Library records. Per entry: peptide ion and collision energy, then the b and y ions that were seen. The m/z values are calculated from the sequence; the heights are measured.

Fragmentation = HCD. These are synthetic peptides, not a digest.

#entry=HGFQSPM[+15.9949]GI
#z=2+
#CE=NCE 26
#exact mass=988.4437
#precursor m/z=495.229
mz	Relative intensity	Ion
801.335	100.0	b(7)
557.247	94.0	b(5)
189.123	78.0	y(2)
433.212	69.0	y(4)
401.171	56.0	b(7)(2+)
858.356	46.0	b(8)
470.215	39.0	b(4)
327.653	29.0	b(6)(2+)
429.682	24.0	b(8)(2+)
520.244	22.0	y(5)
132.102	16.0	y(1)
336.159	16.0	y(3)
195.088	8.0	b(2)
654.299	8.0	b(6)
342.156	7.0	b(3)
279.127	3.0	b(5)(2+)
795.371	2.0	y(7)
//

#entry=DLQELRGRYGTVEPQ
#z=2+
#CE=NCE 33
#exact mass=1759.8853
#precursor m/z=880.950
mz	Relative intensity	Ion
823.436	100.0	y(14)(2+)
244.129	96.7	y(2)
759.389	83.3	b(13)(2+)
147.076	46.7	y(1)
638.344	26.7	y(11)(2+)
566.299	23.3	b(9)(2+)
807.915	13.3	b(14)(2+)
1006.495	10.0	y(9)
484.767	6.7	b(8)(2+)
573.288	6.7	y(5)
645.333	6.7	b(11)(2+)
694.868	6.7	b(12)(2+)
766.894	6.7	y(13)(2+)
229.118	3.3	b(2)
486.219	3.3	b(4)
581.802	3.3	y(10)(2+)
702.865	3.3	y(12)(2+)
//

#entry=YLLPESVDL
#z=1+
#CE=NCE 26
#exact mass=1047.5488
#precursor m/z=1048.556
mz	Relative intensity	Ion
659.325	100.0	y(6)
772.409	18.0	y(7)
802.435	10.0	b(7)
277.155	7.0	b(2)
703.366	5.0	b(6)
917.461	5.0	b(8)
390.239	4.0	b(3)
616.334	4.0	b(5)
247.129	2.0	y(2)
433.229	2.0	y(4)
487.292	1.0	b(4)
//

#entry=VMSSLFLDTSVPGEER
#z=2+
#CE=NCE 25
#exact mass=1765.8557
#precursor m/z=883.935
mz	Relative intensity	Ion
587.278	100.0	y(5)
989.453	47.0	y(9)
1249.606	47.0	y(11)
1102.537	43.0	y(10)
874.427	23.0	y(8)
773.379	16.0	y(7)
686.347	14.0	y(6)
665.333	8.0	b(6)
1536.754	8.0	y(14)
231.116	7.0	b(2)
518.264	7.0	b(5)
778.417	6.0	b(7)
1362.690	6.0	y(12)
304.162	5.0	y(2)
893.444	5.0	b(8)
1449.722	5.0	y(13)
318.148	4.0	b(3)
994.491	4.0	b(9)
490.226	3.0	y(4)
175.119	2.0	y(1)
405.180	2.0	b(4)
1180.592	2.0	b(11)
1081.523	1.0	b(10)
//

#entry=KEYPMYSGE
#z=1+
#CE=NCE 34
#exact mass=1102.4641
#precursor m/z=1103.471
mz	Relative intensity	Ion
683.271	100.0	y(6)
421.208	37.0	b(3)
455.177	33.0	y(4)
846.334	28.0	y(7)
649.301	24.0	b(5)
812.365	20.0	b(6)
292.114	15.0	y(3)
205.082	11.0	y(2)
899.397	9.0	b(7)
258.145	7.0	b(2)
586.218	6.0	y(5)
148.060	3.0	y(1)
518.261	3.0	b(4)
956.418	3.0	b(8)
//